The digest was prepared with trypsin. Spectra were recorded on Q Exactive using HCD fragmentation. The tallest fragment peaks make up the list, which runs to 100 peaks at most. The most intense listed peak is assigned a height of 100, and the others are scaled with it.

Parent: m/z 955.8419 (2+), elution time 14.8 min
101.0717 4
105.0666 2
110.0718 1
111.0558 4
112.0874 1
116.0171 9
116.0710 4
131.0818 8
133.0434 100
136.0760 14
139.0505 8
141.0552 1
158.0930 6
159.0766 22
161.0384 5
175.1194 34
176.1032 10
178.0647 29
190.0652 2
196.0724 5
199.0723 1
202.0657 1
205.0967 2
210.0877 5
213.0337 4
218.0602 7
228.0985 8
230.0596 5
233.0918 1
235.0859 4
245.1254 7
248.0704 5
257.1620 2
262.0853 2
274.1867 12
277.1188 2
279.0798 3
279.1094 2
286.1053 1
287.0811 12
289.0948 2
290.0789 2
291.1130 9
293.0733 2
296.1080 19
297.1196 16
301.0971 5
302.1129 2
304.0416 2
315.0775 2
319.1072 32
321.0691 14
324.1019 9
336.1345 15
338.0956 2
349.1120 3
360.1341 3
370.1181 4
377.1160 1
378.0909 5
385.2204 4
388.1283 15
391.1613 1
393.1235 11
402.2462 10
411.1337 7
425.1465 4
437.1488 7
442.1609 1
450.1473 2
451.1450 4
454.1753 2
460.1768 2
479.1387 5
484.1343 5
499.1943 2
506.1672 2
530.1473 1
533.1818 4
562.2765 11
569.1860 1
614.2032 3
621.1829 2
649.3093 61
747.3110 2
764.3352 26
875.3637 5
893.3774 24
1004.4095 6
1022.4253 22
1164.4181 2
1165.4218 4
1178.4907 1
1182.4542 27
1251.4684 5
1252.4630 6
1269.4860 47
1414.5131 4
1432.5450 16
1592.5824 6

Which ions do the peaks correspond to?
175.1194,y1 +R
274.1867,y2 +V
402.2462,y3 +Q
562.2765,y4 +C[Carbamidomethyl]
649.3093,y5 +S
764.3352,y6 +D
893.3774,y7 +E
1022.4253,y8 +E
1182.4542,y9 +C[Carbamidomethyl]
1269.4860,y10 +S
1432.5450,y11 +Y
1592.5824,y12 +C[Carbamidomethyl]
159.0766,b2 +TG
319.1072,b3 +C[Carbamidomethyl]
479.1387,b4 +C[Carbamidomethyl]
158.0930,y1-17
257.1620,y2-17
385.2204,y3-17
747.3110,y6-17
875.3637,y7-18
1004.4095,y8-18
1165.4218,y9-17
1251.4684,y10-18
1252.4630,y10-17
301.0971,b3-18
131.0818,a2
291.1130,a3
451.1450,a4
190.0652,int(GC[Carbamidomethyl]-28)
218.0602,int(GC[Carbamidomethyl])
230.0596,int(SC[Carbamidomethyl]-18)
248.0704,int(SC[Carbamidomethyl])
262.0853,int(C[Carbamidomethyl]E-28)
289.0948,int(C[Carbamidomethyl]Q)
290.0789,int(C[Carbamidomethyl]E)
293.0733,int(C[Carbamidomethyl]C[Carbamidomethyl]-28)
296.1080,int(C[Carbamidomethyl]Y-28)
321.0691,int(C[Carbamidomethyl]C[Carbamidomethyl])
324.1019,int(C[Carbamidomethyl]Y)
377.1160,int(SC[Carbamidomethyl]E)
378.0909,int(GC[Carbamidomethyl]C[Carbamidomethyl])
393.1235,int(C[Carbamidomethyl]YS-18)
411.1337,int(C[Carbamidomethyl]YS)
484.1343,int(C[Carbamidomethyl]C[Carbamidomethyl]Y)
101.0717,Q immonium
112.0874,R-17 immonium
133.0434,C(cam) immonium
136.0760,Y immonium

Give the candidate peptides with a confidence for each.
{"TGC[Carbamidomethyl]C[Carbamidomethyl]YSC[Carbamidomethyl]EEDSC[Carbamidomethyl]QVR": "99%"}

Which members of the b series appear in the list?
b2, b3 and b4.

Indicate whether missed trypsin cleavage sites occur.
It has none.